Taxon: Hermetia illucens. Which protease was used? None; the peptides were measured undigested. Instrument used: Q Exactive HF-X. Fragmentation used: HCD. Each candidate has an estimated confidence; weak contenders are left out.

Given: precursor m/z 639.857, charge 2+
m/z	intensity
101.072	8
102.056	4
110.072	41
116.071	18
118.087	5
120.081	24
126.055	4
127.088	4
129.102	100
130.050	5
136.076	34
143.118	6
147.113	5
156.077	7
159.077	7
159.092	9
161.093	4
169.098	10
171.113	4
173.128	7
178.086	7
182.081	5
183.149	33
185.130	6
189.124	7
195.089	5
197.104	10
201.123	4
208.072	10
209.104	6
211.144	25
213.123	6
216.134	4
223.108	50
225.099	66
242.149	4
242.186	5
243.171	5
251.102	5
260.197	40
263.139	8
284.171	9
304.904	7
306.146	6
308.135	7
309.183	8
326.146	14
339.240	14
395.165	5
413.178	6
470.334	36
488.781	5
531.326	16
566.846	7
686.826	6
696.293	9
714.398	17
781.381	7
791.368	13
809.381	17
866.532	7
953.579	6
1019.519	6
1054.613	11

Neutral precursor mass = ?
1277.699 Da; that is (m/z − 1.00728) times 2.

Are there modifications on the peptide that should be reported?
No, nothing to report.

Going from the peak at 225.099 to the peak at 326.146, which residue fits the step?
The gap amounts to 101.047; the matching residue is threonine (T) at residue mass 101.048.

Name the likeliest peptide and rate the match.
SHTSPEGIPIKL, 0.99

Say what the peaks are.
y2 at 260.197 | y4 at 470.334 | y8 at 866.532 | y9 at 953.579 | y10 at 1054.613 | b2 at 225.099 | b3 at 326.146 | b4 at 413.178 | b7 at 696.293 | b8 at 809.381 | b10 at 1019.519 | y2-H2O at 242.186 | y2-NH3 at 243.171 | b3-H2O at 308.135 | b4-H2O at 395.165 | b8-H2O at 791.368 | a2 at 197.104 | a8 at 781.381 | internal PIK at 339.240 | imm. E at 102.056 | imm. H at 110.072

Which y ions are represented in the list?
y2, y4, y8, y9 and y10.

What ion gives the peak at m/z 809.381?
m/z 809.381, ion b8, the first 8 residues (SHTSPEGI), charge 1+.

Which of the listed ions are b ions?
b2, b3, b4, b7, b8 and b10.